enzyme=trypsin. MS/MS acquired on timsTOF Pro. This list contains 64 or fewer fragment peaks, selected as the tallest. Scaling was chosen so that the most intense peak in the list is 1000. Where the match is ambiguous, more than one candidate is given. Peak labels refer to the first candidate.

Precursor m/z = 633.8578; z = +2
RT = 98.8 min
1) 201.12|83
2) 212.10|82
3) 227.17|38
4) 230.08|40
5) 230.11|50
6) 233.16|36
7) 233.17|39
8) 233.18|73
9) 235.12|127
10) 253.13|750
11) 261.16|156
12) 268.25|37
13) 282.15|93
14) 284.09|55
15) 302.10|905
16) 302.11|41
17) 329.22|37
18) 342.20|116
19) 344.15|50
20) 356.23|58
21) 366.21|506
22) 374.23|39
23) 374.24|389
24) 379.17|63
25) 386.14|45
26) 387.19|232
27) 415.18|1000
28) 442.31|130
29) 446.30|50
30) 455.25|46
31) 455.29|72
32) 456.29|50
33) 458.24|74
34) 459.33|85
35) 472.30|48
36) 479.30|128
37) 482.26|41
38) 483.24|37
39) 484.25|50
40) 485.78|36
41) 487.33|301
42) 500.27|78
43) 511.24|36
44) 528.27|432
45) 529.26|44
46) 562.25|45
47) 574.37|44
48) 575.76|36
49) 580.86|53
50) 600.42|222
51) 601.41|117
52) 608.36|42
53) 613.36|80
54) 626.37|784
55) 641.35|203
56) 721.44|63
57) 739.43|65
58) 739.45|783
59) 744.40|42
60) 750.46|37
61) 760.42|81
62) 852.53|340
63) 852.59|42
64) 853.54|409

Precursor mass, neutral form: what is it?
1265.701 Da; that is (m/z − 1.00728) times 2.

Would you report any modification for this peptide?
Nope.

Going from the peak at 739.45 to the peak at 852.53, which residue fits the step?
Gap: 113.08 | Match: leucine or isoleucine (L/I) | Residue mass: 113.08

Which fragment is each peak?
235.12 y2-H2O+ | 253.13 y2+ | 261.16 int(LF) | 284.09 b3-H2O+ | 302.10 b3+ | 342.20 int(DIL) | 366.21 y3+ | 374.24 int(LLF) | 387.19 a4+ | 415.18 b4+ | 479.30 y4+ | 487.33 int(ILLF) | 500.27 a5+ | 528.27 b5+ | 613.36 a6+ | 626.37 y5+ | 641.35 b6+ | 739.45 y6+ | 852.53 y7+

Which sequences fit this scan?
DADILLFILPH
Chance of being right: 99%

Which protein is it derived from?
Glycerol-3-phosphate dehydrogenase [NAD(+)] (XAT740_LOCUS2355, A0A813S0G9, Adineta ricciae), residues 87 to 97 (not unique: other genes encoding it, 11).

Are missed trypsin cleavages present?
It has none.

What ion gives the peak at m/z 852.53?
The annotation at m/z 852.53 is y7+, which stands for the last 7 residues (LLFILPH), charge 1+.

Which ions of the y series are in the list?
y2, y3, y4, y5, y6 and y7.